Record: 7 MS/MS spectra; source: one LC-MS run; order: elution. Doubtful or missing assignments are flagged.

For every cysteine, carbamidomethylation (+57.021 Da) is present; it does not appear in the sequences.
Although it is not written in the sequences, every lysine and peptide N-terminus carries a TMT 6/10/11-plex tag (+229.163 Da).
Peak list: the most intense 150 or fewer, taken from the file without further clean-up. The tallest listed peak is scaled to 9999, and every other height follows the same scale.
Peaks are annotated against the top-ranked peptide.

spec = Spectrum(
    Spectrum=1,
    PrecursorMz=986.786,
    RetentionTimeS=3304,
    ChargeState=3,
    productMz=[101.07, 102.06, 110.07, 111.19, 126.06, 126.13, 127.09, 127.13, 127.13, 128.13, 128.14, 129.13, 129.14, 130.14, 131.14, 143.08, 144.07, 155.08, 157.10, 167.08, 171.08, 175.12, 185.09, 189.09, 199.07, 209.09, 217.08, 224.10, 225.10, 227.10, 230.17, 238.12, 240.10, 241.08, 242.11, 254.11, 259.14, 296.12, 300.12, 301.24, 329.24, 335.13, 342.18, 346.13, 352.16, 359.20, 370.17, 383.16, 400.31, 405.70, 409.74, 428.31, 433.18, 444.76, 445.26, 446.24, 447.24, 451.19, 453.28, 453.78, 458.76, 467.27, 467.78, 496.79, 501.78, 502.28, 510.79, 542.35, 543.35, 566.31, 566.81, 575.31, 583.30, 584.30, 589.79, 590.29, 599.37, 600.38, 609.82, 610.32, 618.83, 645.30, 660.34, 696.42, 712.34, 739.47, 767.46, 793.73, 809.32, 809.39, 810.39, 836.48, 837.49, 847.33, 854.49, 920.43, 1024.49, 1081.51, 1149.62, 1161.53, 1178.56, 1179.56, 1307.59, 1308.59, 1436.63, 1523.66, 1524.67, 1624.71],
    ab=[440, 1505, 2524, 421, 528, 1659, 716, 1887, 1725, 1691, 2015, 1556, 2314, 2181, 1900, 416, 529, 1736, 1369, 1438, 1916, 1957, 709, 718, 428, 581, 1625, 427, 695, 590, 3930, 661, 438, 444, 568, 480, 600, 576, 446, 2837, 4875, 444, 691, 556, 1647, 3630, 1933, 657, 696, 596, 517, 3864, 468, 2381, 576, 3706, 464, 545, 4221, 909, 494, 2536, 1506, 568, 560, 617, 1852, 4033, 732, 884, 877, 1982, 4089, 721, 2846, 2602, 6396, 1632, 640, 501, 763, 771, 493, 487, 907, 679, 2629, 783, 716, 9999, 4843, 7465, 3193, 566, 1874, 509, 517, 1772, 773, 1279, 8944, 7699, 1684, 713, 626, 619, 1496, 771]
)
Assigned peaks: 101.07 [imm Q]; 102.06 [imm E]; 110.07 [imm H]; 126.13 [reporter]; 127.09 [int GP-CO]; 127.13 [reporter]; 127.13 [reporter]; 128.13 [reporter]; 128.14 [reporter]; 129.13 [reporter]; 129.14 [reporter]; 130.14 [reporter]; 131.14 [reporter]; 155.08 [int GP]; 157.10 [int SP-CO]; 167.08 [int SP-H2O]; 171.08 [int ST-H2O]; 175.12 [y1]; 185.09 [int SP]; 189.09 [int ST]; 199.07 [int ES-H2O]; 209.09 [int EP-H2O]; 217.08 [int ES]; 224.10 [int PGS-H2O]; 225.10 [int HS]; 227.10 [int EP]; 230.17 [whole tag]; 242.11 [int PGS]; 301.24 [a1]; 329.24 [b1]; 342.18 [y3-NH3]; 346.13 [int SEE]; 359.20 [y3]; 370.17 [int PGSQ]; 400.31 [a2]; 428.31 [b2]; 446.24 [y4]; 447.24 [y4 M+1]; 451.19 [int PEHS]; 542.35 [b3]; 543.35 [b3 M+1]; 583.30 [y5]; 584.30 [y5 M+1]; 589.79 [y11++]; 590.29 [y11++ M+1]; 599.37 [b4]; 600.38 [b4 M+1]; 645.30 [y12-H2O++]; 696.42 [b5]; 712.34 [y6]; 739.47 [a6]; 767.46 [b6]; 809.39 [y7]; 810.39 [y7 M+1]; 836.48 [b7-H2O]; 837.49 [b7-H2O M+1]; 854.49 [b7]; 920.43 [y8-NH3]; 1081.51 [y10]; 1149.62 [b10-H3PO4]; 1161.53 [y11-NH3]; 1178.56 [y11]; 1179.56 [y11 M+1]; 1307.59 [y12]; 1308.59 [y12 M+1]; 1523.66 [y14]; 1624.71 [y15]
Assignment: VVNGPASPS[+79.9663]ESTSEEPGSQPEHSPSR, 60% / VVNGPAS[+79.9663]PSESTSEEPGSQPEHSPSR, 40%
Organism: Mus musculus
Precursor neutral mass: 2957.336 Da

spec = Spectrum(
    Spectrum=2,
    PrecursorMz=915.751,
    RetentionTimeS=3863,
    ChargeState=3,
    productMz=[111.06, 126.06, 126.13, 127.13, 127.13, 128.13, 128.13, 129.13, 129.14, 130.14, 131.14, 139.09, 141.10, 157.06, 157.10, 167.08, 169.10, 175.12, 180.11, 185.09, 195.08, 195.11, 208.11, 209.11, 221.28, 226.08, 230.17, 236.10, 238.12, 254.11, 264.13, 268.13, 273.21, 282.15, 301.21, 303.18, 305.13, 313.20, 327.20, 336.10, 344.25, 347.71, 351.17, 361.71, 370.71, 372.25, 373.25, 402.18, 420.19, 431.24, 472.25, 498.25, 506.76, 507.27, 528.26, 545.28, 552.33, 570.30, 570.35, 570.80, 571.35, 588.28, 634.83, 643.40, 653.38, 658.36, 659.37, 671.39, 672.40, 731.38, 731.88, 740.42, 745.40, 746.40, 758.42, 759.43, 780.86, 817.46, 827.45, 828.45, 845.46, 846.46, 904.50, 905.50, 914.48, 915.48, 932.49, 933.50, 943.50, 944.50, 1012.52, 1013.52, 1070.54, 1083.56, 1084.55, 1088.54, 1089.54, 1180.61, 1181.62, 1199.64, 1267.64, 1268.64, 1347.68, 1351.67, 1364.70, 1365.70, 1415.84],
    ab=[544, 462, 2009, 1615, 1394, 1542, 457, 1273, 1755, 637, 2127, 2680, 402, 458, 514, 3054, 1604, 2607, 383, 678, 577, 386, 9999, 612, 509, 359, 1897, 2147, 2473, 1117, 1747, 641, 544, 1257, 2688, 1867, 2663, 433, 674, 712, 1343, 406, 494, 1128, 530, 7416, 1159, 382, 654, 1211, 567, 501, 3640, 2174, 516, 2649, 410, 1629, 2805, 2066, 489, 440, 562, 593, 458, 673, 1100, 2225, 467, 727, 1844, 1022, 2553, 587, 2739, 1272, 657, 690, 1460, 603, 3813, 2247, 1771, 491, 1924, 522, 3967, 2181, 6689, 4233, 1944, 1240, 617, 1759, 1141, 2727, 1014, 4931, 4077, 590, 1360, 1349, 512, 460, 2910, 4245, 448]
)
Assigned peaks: 126.13 [reporter]; 127.13 [reporter]; 127.13 [reporter]; 128.13 [reporter]; 128.13 [reporter]; 129.13 [reporter]; 129.14 [reporter]; 130.14 [reporter]; 131.14 [reporter]; 141.10 [int AP-CO]; 157.10 [int PS-CO]; 167.08 [int PS-H2O]; 169.10 [int AP]; 175.12 [y1]; 185.09 [int PS]; 195.11 [int PP]; 230.17 [whole tag]; 264.13 [int PPS-H2O]; 273.21 [a1]; 282.15 [int PPS]; 301.21 [b1]; 303.18 [y3]; 336.10 [int PAS[+79.9663]]; 344.25 [a2]; 372.25 [b2]; 373.25 [b2 M+1]; 431.24 [y4]; 472.25 [y9++]; 506.76 [y10-H3PO4++]; 507.27 [y10-H3PO4++ M+1]; 528.26 [y5-NH3]; 545.28 [y5]; 552.33 [b4-H2O]; 570.35 [b4]; 571.35 [b4 M+1]; 643.40 [a5]; 653.38 [b5-H2O]; 658.36 [y6]; 671.39 [b5]; 672.40 [b5 M+1]; 731.38 [y15-H3PO4++]; 740.42 [b6-H2O]; 745.40 [y7]; 746.40 [y7 M+1]; 758.42 [b6]; 759.43 [b6 M+1]; 817.46 [a7]; 827.45 [b7-H2O]; 828.45 [b7-H2O M+1]; 845.46 [b7]; 846.46 [b7 M+1]; 904.50 [a8]; 905.50 [a8 M+1]; 932.49 [b8]; 933.50 [b8 M+1]; 943.50 [y9]; 944.50 [y9 M+1]; 1012.52 [y10-H3PO4]; 1013.52 [y10-H3PO4 M+1]; 1083.56 [y11-H3PO4]; 1084.55 [y11-H3PO4 M+1]; 1088.54 [b10-H3PO4]; 1089.54 [b10-H3PO4 M+1]; 1180.61 [y12-H3PO4]; 1181.62 [y12-H3PO4 M+1]; 1267.64 [y13-H3PO4]; 1268.64 [y13-H3PO4 M+1]; 1364.70 [y14-H3PO4]; 1365.70 [y14-H3PO4 M+1]
Assignment: AAPTTSSSSS[+79.9663]PPSPAS[+79.9663]PTSLNQGAR, 85% / AAPTTSSSS[+79.9663]SPPSPAS[+79.9663]PTSLNQGAR, 10%
Precursor neutral mass: 2744.231 Da
Stretches of unproven order: P3-T4, S9-S16, P17-T18, G23-A24

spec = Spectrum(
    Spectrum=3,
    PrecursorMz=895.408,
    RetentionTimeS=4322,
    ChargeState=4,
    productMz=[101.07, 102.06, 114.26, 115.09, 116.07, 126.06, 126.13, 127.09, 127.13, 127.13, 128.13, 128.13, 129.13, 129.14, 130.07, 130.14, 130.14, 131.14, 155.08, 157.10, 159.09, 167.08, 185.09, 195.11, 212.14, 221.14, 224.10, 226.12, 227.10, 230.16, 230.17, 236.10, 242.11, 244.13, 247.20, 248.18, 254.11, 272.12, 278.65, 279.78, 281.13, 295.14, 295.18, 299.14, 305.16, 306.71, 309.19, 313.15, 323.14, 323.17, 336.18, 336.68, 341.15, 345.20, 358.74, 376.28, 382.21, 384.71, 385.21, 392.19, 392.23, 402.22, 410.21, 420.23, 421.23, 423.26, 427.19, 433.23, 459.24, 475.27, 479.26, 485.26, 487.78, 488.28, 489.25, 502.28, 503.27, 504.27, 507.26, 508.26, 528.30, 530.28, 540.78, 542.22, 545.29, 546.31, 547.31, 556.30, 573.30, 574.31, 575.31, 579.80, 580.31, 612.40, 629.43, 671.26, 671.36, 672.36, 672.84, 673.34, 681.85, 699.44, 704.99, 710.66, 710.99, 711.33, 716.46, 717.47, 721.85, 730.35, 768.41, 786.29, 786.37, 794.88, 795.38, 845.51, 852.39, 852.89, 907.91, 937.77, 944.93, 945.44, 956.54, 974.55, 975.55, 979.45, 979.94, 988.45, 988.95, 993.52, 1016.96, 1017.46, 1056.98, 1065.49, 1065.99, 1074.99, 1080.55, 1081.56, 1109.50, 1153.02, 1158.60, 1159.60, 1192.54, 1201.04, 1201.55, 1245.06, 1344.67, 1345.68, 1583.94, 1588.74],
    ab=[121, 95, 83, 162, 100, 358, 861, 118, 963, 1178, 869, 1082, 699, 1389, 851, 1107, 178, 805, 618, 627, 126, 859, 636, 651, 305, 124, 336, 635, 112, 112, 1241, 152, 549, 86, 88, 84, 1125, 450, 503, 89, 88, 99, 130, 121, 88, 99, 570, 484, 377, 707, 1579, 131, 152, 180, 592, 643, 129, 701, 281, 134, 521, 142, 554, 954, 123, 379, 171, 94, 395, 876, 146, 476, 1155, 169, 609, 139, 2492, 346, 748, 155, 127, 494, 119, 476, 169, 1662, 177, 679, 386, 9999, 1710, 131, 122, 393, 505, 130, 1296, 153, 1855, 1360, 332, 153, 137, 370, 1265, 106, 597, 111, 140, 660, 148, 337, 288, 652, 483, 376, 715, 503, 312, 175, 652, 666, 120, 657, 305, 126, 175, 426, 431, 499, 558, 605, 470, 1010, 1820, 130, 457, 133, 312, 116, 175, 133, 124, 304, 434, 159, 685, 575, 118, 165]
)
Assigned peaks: 101.07 [imm Q]; 102.06 [imm E]; 126.13 [reporter]; 127.09 [int PG-CO]; 127.13 [reporter]; 127.13 [reporter]; 128.13 [reporter]; 128.13 [reporter]; 129.13 [reporter]; 129.14 [reporter]; 130.14 [reporter]; 130.14 [reporter]; 131.14 [reporter]; 155.08 [int PG]; 157.10 [int SP-CO]; 159.09 [imm W]; 167.08 [int SP-H2O]; 185.09 [int SP]; 195.11 [int PP]; 224.10 [int SPG-H2O]; 226.12 [int PQ]; 230.17 [whole tag]; 242.11 [int SPG]; 254.11 [int SPS-H2O]; 272.12 [int SPS]; 295.14 [int PQS-H2O]; 299.14 [int PGSG]; 306.71 [y3-NH3++]; 313.15 [int PQS]; 323.17 [int PPQ]; 345.20 [b1]; 358.74 [y4++]; 376.28 [y1]; 402.22 [b2]; 410.21 [int PPQS]; 420.23 [int PPPQ]; 421.23 [int PPPQ M+1]; 423.26 [y5++]; 427.19 [int PGSGQ]; 475.27 [a3]; 479.26 [y6-NH3++]; 485.26 [b3-H2O]; 487.78 [y6++]; 488.28 [y6++ M+1]; 503.27 [b3]; 504.27 [b3 M+1]; 507.26 [int PPPQS]; 508.26 [int PPPQS M+1]; 542.22 [int PGSGQD]; 545.29 [y7++]; 546.31 [a4]; 547.31 [a4 M+1]; 556.30 [b4-H2O]; 574.31 [b4]; 575.31 [b4 M+1]; 579.80 [y8-H3PO4++]; 580.31 [y8-H3PO4++ M+1]; 612.40 [y3-NH3]; 629.43 [y3]; 671.36 [b5]; 672.36 [b5 M+1]; 672.84 [y9-H3PO4++]; 673.34 [y9-H3PO4++ M+1]; 699.44 [y4-NH3]; 716.46 [y4]; 717.47 [y4 M+1]; 730.35 [y10-H3PO4++]; 768.41 [b6]; 794.88 [y11-H3PO4++]; 795.38 [y11-H3PO4++ M+1]; 845.51 [y5]; 852.39 [y12-H3PO4++]; 852.89 [y12-H3PO4++ M+1]; 944.93 [y14-H3PO4++]; 945.44 [y14-H3PO4++ M+1]; 956.54 [y6-H2O]; 974.55 [y6]; 975.55 [y6 M+1]; 988.45 [y15-H3PO4++]; 988.95 [y15-H3PO4++ M+1]; 993.52 [b8]; 1016.96 [y16-H3PO4++]; 1017.46 [y16-H3PO4++ M+1]; 1065.49 [y17-H3PO4++]; 1065.99 [y17-H3PO4++ M+1]; 1080.55 [b9]; 1081.56 [b9 M+1]; 1158.60 [y8-H3PO4]; 1159.60 [y8-H3PO4 M+1]; 1201.04 [y20-H3PO4++]; 1201.55 [y20-H3PO4++ M+1]; 1344.67 [y9-H3PO4]; 1345.68 [y9-H3PO4 M+1]; 1588.74 [y11-H3PO4]
Assignment: DGTAPPPQSPSSPGSGQDEDWS[+79.9663]DEESPRK, 99%
Organism: Mus musculus
Precursor neutral mass: 3577.603 Da
Stretches of unproven order: P7-Q8, P10-S22, P27-R28

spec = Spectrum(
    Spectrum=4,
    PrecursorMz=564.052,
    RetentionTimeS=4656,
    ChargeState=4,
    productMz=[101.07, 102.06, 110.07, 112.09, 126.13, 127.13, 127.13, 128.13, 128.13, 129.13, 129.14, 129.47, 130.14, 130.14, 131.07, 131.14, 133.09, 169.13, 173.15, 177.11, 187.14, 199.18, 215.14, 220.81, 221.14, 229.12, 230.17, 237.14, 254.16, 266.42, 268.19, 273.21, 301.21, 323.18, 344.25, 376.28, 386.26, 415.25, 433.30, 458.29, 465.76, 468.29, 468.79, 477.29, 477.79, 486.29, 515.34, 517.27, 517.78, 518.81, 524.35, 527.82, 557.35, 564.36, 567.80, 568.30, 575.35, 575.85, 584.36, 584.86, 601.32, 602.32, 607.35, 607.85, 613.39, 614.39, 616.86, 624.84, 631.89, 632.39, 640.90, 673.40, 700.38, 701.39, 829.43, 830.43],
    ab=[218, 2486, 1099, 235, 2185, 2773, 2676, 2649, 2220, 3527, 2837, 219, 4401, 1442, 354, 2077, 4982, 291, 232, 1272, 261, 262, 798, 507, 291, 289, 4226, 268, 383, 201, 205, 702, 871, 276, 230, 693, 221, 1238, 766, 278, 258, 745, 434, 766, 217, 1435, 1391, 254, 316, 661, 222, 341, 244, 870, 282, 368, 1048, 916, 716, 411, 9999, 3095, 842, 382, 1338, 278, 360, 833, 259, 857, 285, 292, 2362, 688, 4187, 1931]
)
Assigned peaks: 102.06 [imm E]; 112.09 [imm R-NH3]; 126.13 [reporter]; 127.13 [reporter]; 127.13 [reporter]; 128.13 [reporter]; 128.13 [reporter]; 129.13 [reporter]; 129.14 [reporter]; 130.14 [reporter]; 130.14 [reporter]; 131.14 [reporter]; 187.14 [int IT-CO]; 215.14 [int IT]; 229.12 [int VE]; 230.17 [whole tag]; 254.16 [int PR]; 273.21 [a1]; 301.21 [b1]; 376.28 [y1]; 415.25 [b2]; 433.30 [y2]; 458.29 [a3]; 486.29 [b3]; 601.32 [b4]; 602.32 [b4 M+1]; 607.35 [y9-H3PO4++]; 607.85 [y9-H3PO4++ M+1]; 613.39 [y4-CH4SO]; 614.39 [y4-CH4SO M+1]; 700.38 [b5]; 701.39 [b5 M+1]; 829.43 [b6]; 830.43 [b6 M+1]
Assignment: ANADVEIITPRS[+79.9663]PM[+15.9949]GK, 60% / ANADVEIIT[+79.9663]PRSPM[+15.9949]GK, 40%
Organism: Mus musculus
Precursor neutral mass: 2252.179 Da

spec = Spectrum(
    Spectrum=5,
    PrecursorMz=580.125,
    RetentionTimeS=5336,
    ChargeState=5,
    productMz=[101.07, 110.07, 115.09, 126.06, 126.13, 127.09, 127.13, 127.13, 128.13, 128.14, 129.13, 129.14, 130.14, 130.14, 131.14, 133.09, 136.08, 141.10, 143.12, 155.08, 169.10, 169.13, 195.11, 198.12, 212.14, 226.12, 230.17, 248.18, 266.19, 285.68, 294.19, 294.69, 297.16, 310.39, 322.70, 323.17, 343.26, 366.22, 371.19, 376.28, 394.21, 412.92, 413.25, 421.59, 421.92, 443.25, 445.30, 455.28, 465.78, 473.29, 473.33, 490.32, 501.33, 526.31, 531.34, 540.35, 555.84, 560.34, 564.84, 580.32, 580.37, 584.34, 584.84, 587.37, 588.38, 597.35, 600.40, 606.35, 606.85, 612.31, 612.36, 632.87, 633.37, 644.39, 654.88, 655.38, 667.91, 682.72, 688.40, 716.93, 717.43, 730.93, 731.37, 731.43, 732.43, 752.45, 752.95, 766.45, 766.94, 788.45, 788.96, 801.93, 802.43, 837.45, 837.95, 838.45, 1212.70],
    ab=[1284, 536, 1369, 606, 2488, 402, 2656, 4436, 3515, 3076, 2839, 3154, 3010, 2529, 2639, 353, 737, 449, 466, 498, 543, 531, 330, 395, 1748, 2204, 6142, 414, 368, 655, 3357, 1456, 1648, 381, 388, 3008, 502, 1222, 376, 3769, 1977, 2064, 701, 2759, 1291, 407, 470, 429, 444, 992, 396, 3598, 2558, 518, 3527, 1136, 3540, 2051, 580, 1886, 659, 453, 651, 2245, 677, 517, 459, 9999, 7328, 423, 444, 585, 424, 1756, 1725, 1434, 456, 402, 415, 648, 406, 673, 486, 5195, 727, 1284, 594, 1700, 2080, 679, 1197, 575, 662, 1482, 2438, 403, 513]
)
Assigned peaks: 101.07 [imm Q]; 126.13 [reporter]; 127.09 [int GP-CO]; 127.13 [reporter]; 127.13 [reporter]; 128.13 [reporter]; 128.14 [reporter]; 129.13 [reporter]; 129.14 [reporter]; 130.14 [reporter]; 130.14 [reporter]; 131.14 [reporter]; 141.10 [int AP-CO]; 155.08 [int GP]; 169.10 [int AP]; 195.11 [int PP]; 198.12 [int PQ-CO]; 226.12 [int PQ]; 230.17 [whole tag]; 285.68 [y3-NH3++]; 294.19 [y3++]; 294.69 [y3++ M+1]; 297.16 [int PQA]; 322.70 [y4++]; 323.17 [int PPQ]; 343.26 [b1]; 366.22 [y5++]; 376.28 [y1]; 394.21 [int APPQ]; 465.78 [b7++]; 473.29 [y2-NH3]; 473.33 [a3]; 490.32 [y2]; 501.33 [b3]; 564.84 [b9++]; 587.37 [y3]; 588.38 [y3 M+1]; 600.40 [b4]; 606.35 [b10-H3PO4++]; 606.85 [b10-H3PO4++ M+1]; 612.36 [y10++]; 644.39 [y4]; 654.88 [b11-H3PO4++]; 655.38 [b11-H3PO4++ M+1]; 688.40 [y12-H2O++]; 731.43 [y5]; 732.43 [y5 M+1]; 788.45 [b14-H3PO4++]; 788.96 [b14-H3PO4++ M+1]; 801.93 [b13++]; 802.43 [b13++ M+1]; 837.45 [b14++]; 837.95 [b14++ M+1]; 838.45 [b14++ M+2]
Assignment: LSAVSSRPTT[+79.9663]PPVAPPQAVSGPNK, 80% / LSAVSSRPT[+79.9663]TPPVAPPQAVSGPNK, 10%
Organism: Mus musculus
Precursor neutral mass: 2895.589 Da

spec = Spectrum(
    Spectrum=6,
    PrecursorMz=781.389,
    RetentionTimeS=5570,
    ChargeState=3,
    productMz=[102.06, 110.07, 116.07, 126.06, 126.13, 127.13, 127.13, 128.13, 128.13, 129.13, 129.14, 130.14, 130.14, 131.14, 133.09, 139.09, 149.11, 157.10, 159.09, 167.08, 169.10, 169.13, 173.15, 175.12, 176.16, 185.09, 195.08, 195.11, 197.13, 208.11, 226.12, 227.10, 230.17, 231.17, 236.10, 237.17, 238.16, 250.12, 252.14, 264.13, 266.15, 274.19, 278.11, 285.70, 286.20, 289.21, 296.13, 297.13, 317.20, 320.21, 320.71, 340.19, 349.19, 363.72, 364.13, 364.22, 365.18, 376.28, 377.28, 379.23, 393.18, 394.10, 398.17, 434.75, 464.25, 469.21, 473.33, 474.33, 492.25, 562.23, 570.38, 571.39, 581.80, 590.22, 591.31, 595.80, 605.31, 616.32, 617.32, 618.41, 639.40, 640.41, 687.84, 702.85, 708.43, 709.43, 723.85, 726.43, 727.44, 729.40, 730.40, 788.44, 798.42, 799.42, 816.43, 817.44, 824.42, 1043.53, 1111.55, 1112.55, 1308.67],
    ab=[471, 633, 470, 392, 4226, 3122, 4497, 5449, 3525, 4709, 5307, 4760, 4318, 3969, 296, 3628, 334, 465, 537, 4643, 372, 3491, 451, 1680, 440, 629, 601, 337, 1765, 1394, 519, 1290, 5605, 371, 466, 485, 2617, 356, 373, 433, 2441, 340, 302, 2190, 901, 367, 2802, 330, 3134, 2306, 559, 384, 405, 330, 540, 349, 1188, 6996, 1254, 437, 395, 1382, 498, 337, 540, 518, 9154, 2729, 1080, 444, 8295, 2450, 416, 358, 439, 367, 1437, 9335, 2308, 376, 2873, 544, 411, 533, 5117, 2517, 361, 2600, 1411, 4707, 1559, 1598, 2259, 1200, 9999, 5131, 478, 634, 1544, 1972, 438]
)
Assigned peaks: 102.06 [imm E]; 126.13 [reporter]; 127.13 [reporter]; 127.13 [reporter]; 128.13 [reporter]; 128.13 [reporter]; 129.13 [reporter]; 129.14 [reporter]; 130.14 [reporter]; 130.14 [reporter]; 131.14 [reporter]; 157.10 [int PS-CO]; 167.08 [int PS-H2O]; 169.13 [int PV-CO]; 185.09 [int PS]; 195.11 [int PP]; 197.13 [int PV]; 227.10 [int PE]; 230.17 [whole tag]; 231.17 [whole tag M+1]; 237.17 [y2++]; 285.70 [y3++]; 286.20 [y3++ M+1]; 289.21 [a1]; 317.20 [b1]; 320.21 [y4-H3PO4++]; 320.71 [y4-H3PO4++ M+1]; 363.72 [y5-H3PO4++]; 364.13 [int S[+79.9663]PV]; 376.28 [y1]; 377.28 [y1 M+1]; 394.10 [int PES[+79.9663]]; 473.33 [y2]; 474.33 [y2 M+1]; 570.38 [y3]; 571.39 [y3 M+1]; 590.22 [int PES[+79.9663]PV]; 616.32 [b4]; 617.32 [b4 M+1]; 639.40 [y4-H3PO4]; 640.41 [y4-H3PO4 M+1]; 726.43 [y5-H3PO4]; 727.44 [y5-H3PO4 M+1]; 729.40 [b5]; 730.40 [b5 M+1]; 788.44 [a6]; 798.42 [b6-H2O]; 799.42 [b6-H2O M+1]; 816.43 [b6]; 817.44 [b6 M+1]; 824.42 [y5]; 1111.55 [b9-H3PO4]; 1112.55 [b9-H3PO4 M+1]
Assignment: SPSDLSPES[+79.9663]PVLSS[+79.9663]PPK, 98%
Precursor neutral mass: 2341.145 Da
Stretches of unproven order: P2-D4, P7-L12, S13-S14

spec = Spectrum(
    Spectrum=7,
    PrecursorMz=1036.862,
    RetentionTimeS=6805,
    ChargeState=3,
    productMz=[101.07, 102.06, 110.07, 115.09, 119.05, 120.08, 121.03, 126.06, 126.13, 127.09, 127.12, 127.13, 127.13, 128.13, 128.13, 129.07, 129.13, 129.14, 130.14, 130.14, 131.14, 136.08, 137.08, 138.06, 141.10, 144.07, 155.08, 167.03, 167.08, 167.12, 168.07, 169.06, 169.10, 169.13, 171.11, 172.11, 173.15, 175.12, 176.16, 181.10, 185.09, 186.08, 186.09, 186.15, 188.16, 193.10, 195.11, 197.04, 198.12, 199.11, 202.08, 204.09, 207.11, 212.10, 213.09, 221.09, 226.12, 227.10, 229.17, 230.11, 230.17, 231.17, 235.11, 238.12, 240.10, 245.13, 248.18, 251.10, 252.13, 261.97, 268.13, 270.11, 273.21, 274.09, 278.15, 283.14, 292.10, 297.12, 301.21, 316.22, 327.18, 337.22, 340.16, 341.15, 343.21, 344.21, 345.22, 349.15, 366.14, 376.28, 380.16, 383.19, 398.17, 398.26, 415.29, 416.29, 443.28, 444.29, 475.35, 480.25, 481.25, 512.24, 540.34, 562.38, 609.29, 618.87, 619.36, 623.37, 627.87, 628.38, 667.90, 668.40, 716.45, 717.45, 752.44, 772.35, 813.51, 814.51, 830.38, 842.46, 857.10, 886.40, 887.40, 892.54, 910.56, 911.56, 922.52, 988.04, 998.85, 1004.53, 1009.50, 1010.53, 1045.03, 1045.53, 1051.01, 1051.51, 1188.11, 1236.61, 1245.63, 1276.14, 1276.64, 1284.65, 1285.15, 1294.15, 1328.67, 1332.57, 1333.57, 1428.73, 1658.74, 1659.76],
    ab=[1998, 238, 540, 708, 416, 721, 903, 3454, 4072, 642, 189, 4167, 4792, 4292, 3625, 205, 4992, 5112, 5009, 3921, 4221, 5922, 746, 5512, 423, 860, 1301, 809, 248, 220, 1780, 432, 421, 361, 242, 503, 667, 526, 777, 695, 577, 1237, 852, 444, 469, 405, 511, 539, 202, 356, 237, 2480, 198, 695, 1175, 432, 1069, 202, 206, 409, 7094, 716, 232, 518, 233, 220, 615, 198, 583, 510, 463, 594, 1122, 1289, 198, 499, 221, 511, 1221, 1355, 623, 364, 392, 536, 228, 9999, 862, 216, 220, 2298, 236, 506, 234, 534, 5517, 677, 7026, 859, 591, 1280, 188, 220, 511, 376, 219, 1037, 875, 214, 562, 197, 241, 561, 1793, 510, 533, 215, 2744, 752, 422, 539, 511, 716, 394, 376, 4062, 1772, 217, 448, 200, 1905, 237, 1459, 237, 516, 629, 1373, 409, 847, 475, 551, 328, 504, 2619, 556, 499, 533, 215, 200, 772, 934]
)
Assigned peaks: 102.06 [imm E]; 120.08 [imm F]; 126.13 [reporter]; 127.09 [int PG-CO]; 127.12 [reporter]; 127.13 [reporter]; 127.13 [reporter]; 128.13 [reporter]; 128.13 [reporter]; 129.13 [reporter]; 129.14 [reporter]; 130.14 [reporter]; 130.14 [reporter]; 131.14 [reporter]; 136.08 [imm Y]; 137.08 [imm Y M+1]; 155.08 [int PG]; 167.12 [int PP-CO]; 171.11 [int GL]; 195.11 [int PP]; 207.11 [int FS-CO]; 212.10 [int NP]; 230.17 [whole tag]; 231.17 [whole tag M+1]; 235.11 [int FS]; 245.13 [int PF]; 252.13 [int PPG]; 316.22 [a1]; 344.21 [b1]; 345.22 [b1 M+1]; 376.28 [y1]; 383.19 [int PGLD]; 415.29 [a2]; 416.29 [a2 M+1]; 443.28 [b2]; 444.29 [b2 M+1]; 475.35 [y2]; 480.25 [int PPGLD]; 481.25 [int PPGLD M+1]; 512.24 [int PGLDE]; 540.34 [b3]; 562.38 [y3]; 609.29 [int PPGLDE]; 618.87 [y10-H3PO4++]; 619.36 [y10-H3PO4++ M+1]; 716.45 [y5]; 717.45 [y5 M+1]; 813.51 [y6]; 814.51 [y6 M+1]; 892.54 [y7-H2O]; 910.56 [y7]; 911.56 [y7 M+1]; 922.52 [b7]; 1009.50 [b16++]; 1045.03 [y17-H3PO4++]; 1045.53 [y17-H3PO4++ M+1]; 1051.01 [b17-H3PO4++]; 1051.51 [b17-H3PO4++ M+1]; 1284.65 [y22-H3PO4++]; 1328.67 [b10]
Assignment: NVPPGLDEYNPFSDSRT[+79.9663]PPPGSVK, 80% / NVPPGLDEYNPFSDS[+79.9663]RTPPPGSVK, 10% / NVPPGLDEYNPFS[+79.9663]DSRTPPPGSVK, 5%
Organism: Mus musculus
Precursor neutral mass: 3107.564 Da

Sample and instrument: Taxon: Mus musculus. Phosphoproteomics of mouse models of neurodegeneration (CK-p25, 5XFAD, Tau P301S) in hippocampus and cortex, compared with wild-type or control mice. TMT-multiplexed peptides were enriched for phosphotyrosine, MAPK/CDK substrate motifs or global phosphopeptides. Recorded for this sample: method: TMT labelled, phosphopeptide enrichment, LC-MS/MS. The proteins were cleaved with trypsin. Fragment ions were generated by HCD.